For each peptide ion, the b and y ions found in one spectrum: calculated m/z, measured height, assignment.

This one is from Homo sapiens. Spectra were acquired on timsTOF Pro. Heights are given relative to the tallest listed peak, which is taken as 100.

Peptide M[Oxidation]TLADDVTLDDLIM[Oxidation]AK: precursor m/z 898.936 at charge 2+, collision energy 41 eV
1. 249.09 | 57.7 = b2
2. 362.17 | 50.5 = b3
3. 365.19 | 50.5 = y3
4. 433.21 | 31.9 = b4
5. 478.27 | 35.7 = y4
6. 548.24 | 29.1 = b5
7. 591.35 | 31.9 = y5
8. 663.27 | 41.2 = b6
9. 706.38 | 29.1 = y6
10. 762.33 | 27.5 = b7
11. 821.41 | 100.0 = y7
12. 863.38 | 33.5 = b8
13. 934.49 | 33.0 = y8
14. 976.47 | 33.5 = b9
15. 1035.54 | 94.5 = y9
16. 1091.49 | 22.0 = b10
17. 1134.61 | 23.6 = y10
18. 1206.52 | 29.1 = b11
19. 1249.63 | 39.6 = y11
20. 1319.60 | 12.6 = b12
21. 1364.66 | 31.9 = y12
22. 1435.70 | 12.1 = y13
23. 1548.78 | 11.5 = y14

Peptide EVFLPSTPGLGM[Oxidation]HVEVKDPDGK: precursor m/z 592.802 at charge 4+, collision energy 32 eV
1. 204.13 | 69.5 = y2
2. 229.12 | 30.5 = b2
3. 319.16 | 61.0 = y3
4. 376.19 | 76.9 = b3
5. 416.21 | 100.0 = y4
6. 489.27 | 87.8 = b4
7. 493.76 | 95.2 = y9++
8. 531.24 | 35.4 = y5
9. 562.29 | 83.0 = y10++
10. 586.32 | 28.1 = b5
11. 635.81 | 51.2 = y11++
12. 659.34 | 12.2 = y6
13. 664.32 | 70.7 = y12++
14. 673.36 | 14.6 = b6
15. 741.38 | 65.9 = b14++
16. 749.37 | 84.2 = y14++
17. 758.40 | 26.8 = y7
18. 797.90 | 95.2 = y15++
19. 848.42 | 13.4 = y16++
20. 871.46 | 12.2 = b8
21. 887.45 | 34.2 = y8
22. 891.94 | 98.8 = y17++
23. 986.52 | 31.7 = y9
24. 1440.72 | 14.6 = y13

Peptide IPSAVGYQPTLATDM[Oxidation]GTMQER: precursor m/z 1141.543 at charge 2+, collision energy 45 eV
1. 369.21 | 42.3 = b4
2. 432.22 | 90.7 = y3
3. 468.28 | 36.1 = b5
4. 525.30 | 66.0 = b6
5. 563.26 | 23.7 = y4
6. 688.37 | 11.3 = b7
7. 816.43 | 26.8 = b8
8. 868.37 | 100.0 = y7
9. 1014.53 | 36.1 = b10
10. 1084.44 | 69.1 = y9
11. 1155.48 | 28.9 = y10
12. 1198.65 | 33.0 = b12
13. 1268.56 | 28.9 = y11
14. 1299.69 | 10.3 = b13
15. 1466.66 | 29.9 = y13

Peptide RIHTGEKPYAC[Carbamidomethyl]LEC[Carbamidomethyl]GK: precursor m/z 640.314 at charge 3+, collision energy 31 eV
1. 204.13 | 30.7 = y2
2. 270.19 | 33.1 = b2
3. 347.69 | 68.1 = b6++
4. 364.16 | 47.0 = y3
5. 383.66 | 41.0 = y6++
6. 407.25 | 93.4 = b3
7. 411.73 | 56.6 = b7++
8. 460.26 | 63.9 = b8++
9. 493.21 | 56.6 = y4
10. 500.71 | 38.0 = y8++
11. 508.30 | 33.7 = b4
12. 541.79 | 97.0 = b9++
13. 549.24 | 100.0 = y9++
14. 565.32 | 38.5 = b5
15. 577.31 | 44.0 = b10++
16. 606.29 | 26.5 = y5
17. 613.29 | 30.1 = y10++
18. 657.32 | 30.7 = b11++
19. 694.36 | 47.0 = b6
20. 706.32 | 25.3 = y12++
21. 713.87 | 27.1 = b12++
22. 766.32 | 48.2 = y6
23. 778.39 | 42.8 = b13++
24. 822.46 | 47.6 = b7
25. 825.37 | 16.9 = y14++
26. 837.36 | 43.4 = y7
27. 858.40 | 32.5 = b14++
28. 881.92 | 36.7 = y15++
29. 886.91 | 18.7 = b15++
30. 1000.42 | 25.3 = y8
31. 1097.48 | 27.1 = y9
32. 1153.61 | 12.0 = b10
33. 1555.77 | 13.3 = b13

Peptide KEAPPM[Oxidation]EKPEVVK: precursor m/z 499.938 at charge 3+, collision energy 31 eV
1. 246.18 | 8.6 = y2
2. 329.18 | 62.6 = b3
3. 350.22 | 46.8 = y6++
4. 426.23 | 41.7 = b4
5. 474.29 | 33.8 = y4
6. 536.79 | 59.7 = y9++
7. 571.34 | 77.0 = y5
8. 585.32 | 100.0 = y10++
9. 620.83 | 23.7 = y11++
10. 670.32 | 42.5 = b6
11. 685.36 | 30.2 = y12++
12. 699.44 | 69.0 = y6
13. 799.37 | 56.1 = b7
14. 927.46 | 7.9 = b8
15. 975.52 | 51.8 = y8
16. 1072.57 | 37.4 = y9
17. 1169.62 | 17.3 = y10

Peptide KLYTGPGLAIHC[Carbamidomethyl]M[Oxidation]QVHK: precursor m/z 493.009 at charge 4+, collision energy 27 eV
1. 284.17 | 52.9 = y2
2. 383.24 | 31.8 = y3
3. 405.25 | 80.3 = b3
4. 478.22 | 72.0 = y7++
5. 506.30 | 48.4 = b4
6. 511.30 | 32.5 = y4
7. 534.76 | 49.0 = y8++
8. 563.32 | 100.0 = b5
9. 570.28 | 51.0 = y9++
10. 626.82 | 52.9 = y10++
11. 655.33 | 49.7 = y11++
12. 658.33 | 16.6 = y5
13. 660.37 | 67.5 = b6
14. 703.86 | 40.1 = y12++
15. 717.39 | 27.4 = b7
16. 732.37 | 12.7 = y13++
17. 818.36 | 28.7 = y6
18. 830.48 | 21.7 = b8
19. 864.42 | 7.6 = y15++
20. 955.42 | 23.6 = y7
21. 1311.69 | 23.6 = b12

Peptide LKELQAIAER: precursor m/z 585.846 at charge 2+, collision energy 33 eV
1. 304.16 | 44.1 = y2
2. 371.23 | 78.7 = b3
3. 375.20 | 68.6 = y3
4. 484.31 | 29.2 = b4
5. 488.28 | 30.9 = y4
6. 559.32 | 69.7 = y5
7. 612.37 | 25.0 = b5
8. 683.41 | 18.1 = b6
9. 687.38 | 70.2 = y6
10. 796.49 | 13.3 = b7
11. 800.46 | 61.2 = y7
12. 867.53 | 24.5 = b8
13. 929.51 | 100.0 = y8
14. 1057.60 | 18.1 = y9